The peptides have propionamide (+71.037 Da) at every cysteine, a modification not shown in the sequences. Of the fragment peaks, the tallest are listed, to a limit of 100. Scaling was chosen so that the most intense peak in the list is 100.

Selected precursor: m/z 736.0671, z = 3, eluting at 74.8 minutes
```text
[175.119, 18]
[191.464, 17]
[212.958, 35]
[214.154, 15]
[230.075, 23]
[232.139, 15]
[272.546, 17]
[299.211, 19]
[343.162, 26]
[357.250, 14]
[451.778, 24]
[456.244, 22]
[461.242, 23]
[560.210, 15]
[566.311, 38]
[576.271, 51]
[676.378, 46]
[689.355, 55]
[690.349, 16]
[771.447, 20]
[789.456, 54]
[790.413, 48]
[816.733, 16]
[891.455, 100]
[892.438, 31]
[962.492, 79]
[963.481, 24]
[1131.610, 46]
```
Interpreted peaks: 175.119 (y1 +R), 232.139 (y2 +G), 461.242 (y4 +TQ), 576.271 (y5 +D), 689.355 (y6 +L), 790.413 (y7 +T), 891.455 (y8 +T), 962.492 (y9 +A), 676.378 (b6), 789.456 (b7 +L), 451.778 (b8^2 +L), 1131.610 (b10 +ND), 566.311 (b10^2), 771.447 (b7-H2O), 230.075 (internal ND), 343.162 (internal LND), 456.244 (internal LLND)
First choice: HPQTIVLLNDLATTLDTQGR
Estimated confidence: confident
PTMs: none
Formula: C95H160N28O32
Calculated mass: 2205.1753 Da
Intensity explained: 76%
Backbone bonds with an ion: 12 of 19
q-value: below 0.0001
Protein: Tetratricopeptide repeat domain 19 (TTC19, A0AAA9SNM2)
Position in protein: 275-294
Precursor neutral mass: 2205.179 Da

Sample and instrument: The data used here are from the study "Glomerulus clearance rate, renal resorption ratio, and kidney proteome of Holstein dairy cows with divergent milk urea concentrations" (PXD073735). Origin (species): Bos taurus. Experimental condition: strain: German Holstein; material: kidney cortex and medulla; medium: total mixed ration, 15% crude protein. The digest was prepared with trypsin. Instrument of acquisition: Q Exactive HF.